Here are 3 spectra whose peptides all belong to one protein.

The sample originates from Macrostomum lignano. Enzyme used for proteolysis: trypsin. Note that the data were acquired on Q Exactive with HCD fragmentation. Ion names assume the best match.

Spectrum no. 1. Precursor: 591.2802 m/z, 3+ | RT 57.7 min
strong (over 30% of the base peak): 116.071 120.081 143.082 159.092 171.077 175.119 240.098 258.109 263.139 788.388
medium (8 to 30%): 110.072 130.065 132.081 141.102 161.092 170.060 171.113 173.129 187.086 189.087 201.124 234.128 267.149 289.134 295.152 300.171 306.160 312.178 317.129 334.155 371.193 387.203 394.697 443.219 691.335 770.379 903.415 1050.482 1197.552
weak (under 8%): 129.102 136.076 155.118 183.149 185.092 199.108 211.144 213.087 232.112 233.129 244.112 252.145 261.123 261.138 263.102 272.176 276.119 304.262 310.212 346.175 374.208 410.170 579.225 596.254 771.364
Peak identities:
- y1, 175.119
- y2, 312.178
- y3, 443.219
- y5, 691.335
- y5++, 346.175
- y6, 788.388
- y6++, 394.697
- y7, 903.415
- y8, 1050.482
- y9, 1197.552
- b2, 189.087
- b3, 276.119
- y2-NH3, 295.152
- y6-H2O, 770.379
- y6-NH3, 771.364
- b2-H2O, 171.077
- b3-H2O, 258.109
- b4-H2O, 371.193
- a2, 161.092
- int PT-CO, 171.113
- int SL-CO, 173.129
- int DP-CO, 185.092
- int PT, 199.108
- int SL, 201.124
- int DP, 213.087
- int FD, 263.102
- int LW-CO, 272.176
- int LW, 300.171
- int WF-CO, 306.160
- int WF, 334.155
- int SLW, 387.203
- int FFD, 410.170
- int WFFD, 596.254
- immonium H, 110.072
- immonium F, 120.081
- immonium W, 159.092
Sequence: STSLWFFDPTFMHR, 99%

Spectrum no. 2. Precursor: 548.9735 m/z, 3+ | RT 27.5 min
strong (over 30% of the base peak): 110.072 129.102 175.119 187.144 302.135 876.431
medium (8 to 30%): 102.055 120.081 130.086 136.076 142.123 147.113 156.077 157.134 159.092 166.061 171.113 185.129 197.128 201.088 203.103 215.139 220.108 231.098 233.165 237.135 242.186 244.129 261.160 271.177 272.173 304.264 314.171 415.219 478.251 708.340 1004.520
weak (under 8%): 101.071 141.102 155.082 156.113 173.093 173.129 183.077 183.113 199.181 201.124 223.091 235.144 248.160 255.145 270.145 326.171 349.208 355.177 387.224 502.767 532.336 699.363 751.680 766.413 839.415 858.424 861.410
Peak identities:
- y1, 147.113
- y2, 248.160
- y3, 349.208
- y4, 478.251
- y6, 708.340
- y8, 876.431
- y9, 1004.520
- y9++, 502.767
- y14++, 766.413
- b2, 215.139
- b4, 415.219
- y1-H2O, 129.102
- y1-NH3, 130.086
- y8-H2O, 858.424
- b2-H2O, 197.128
- b3-H2O, 326.171
- a2, 187.144
- a4, 387.224
- int PAT, 270.145
- int TEA, 302.135
- int EAL, 314.171
- immonium E, 102.055
Sequence: ITEALIKPATEETTK, 99%

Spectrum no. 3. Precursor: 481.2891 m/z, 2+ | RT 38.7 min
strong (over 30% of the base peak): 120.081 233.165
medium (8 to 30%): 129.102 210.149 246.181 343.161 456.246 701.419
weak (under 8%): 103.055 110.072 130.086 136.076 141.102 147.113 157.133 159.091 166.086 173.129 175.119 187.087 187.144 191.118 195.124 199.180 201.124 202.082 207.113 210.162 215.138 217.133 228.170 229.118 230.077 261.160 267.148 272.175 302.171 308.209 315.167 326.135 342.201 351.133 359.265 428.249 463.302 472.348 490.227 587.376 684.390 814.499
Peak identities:
- y1, 147.113
- y2, 246.181
- y3, 359.265
- y4, 472.348
- y5, 587.376
- y6, 701.419
- y7, 814.499
- b2, 261.160
- b4, 490.227
- y1-H2O, 129.102
- y1-NH3, 130.086
- y2-H2O, 228.170
- y6-NH3, 684.390
- a2, 233.165
- int DL-CO, 201.124
- int ND-CO, 202.082
- int DL, 229.118
- int ND, 230.077
- int DLI, 342.201
- int IND, 343.161
- int INDL, 456.246
- immonium F, 120.081
Sequence: FINDLIVK, 99%

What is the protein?
Ig-like domain-containing protein (A0A1I8I158).

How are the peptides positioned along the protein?
FINDLIVK (80-87), STSLWFFDPTFMHR (95-108), ITEALIKPATEETTK (186-200).

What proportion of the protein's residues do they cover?
Sequence coverage: 37/1248 residues, 3%.